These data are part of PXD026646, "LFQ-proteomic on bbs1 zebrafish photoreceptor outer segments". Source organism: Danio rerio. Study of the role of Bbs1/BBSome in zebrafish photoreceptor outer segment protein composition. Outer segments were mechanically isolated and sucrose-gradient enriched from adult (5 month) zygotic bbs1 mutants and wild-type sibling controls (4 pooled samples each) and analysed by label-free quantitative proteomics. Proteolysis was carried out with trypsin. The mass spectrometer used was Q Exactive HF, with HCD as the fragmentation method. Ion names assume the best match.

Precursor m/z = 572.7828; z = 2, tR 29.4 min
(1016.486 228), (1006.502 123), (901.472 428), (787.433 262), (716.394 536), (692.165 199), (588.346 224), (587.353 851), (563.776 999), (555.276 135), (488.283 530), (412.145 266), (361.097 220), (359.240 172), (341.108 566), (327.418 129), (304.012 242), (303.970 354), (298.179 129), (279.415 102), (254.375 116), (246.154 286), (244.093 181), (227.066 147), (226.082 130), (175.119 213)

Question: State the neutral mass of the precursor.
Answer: The neutral mass is 1143.551 Da, from (m/z − 1.00728) × 2.

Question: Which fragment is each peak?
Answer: y(1) +R = 175.119; y(2) +A = 246.154; y(3) +I = 359.240; y(4) +E = 488.283; y(5) +V = 587.353; y(6) +E = 716.394; y(7) +A = 787.433; y(8) +N = 901.472; b(2) +QD = 244.093; b(2)-18 = 226.082; b(2)-17 = 227.066; b(3)-17 = 341.108; b(4)-17 = 412.145; p-18(2+) = 563.776

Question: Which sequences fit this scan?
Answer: QDNAEVEIAR [99%]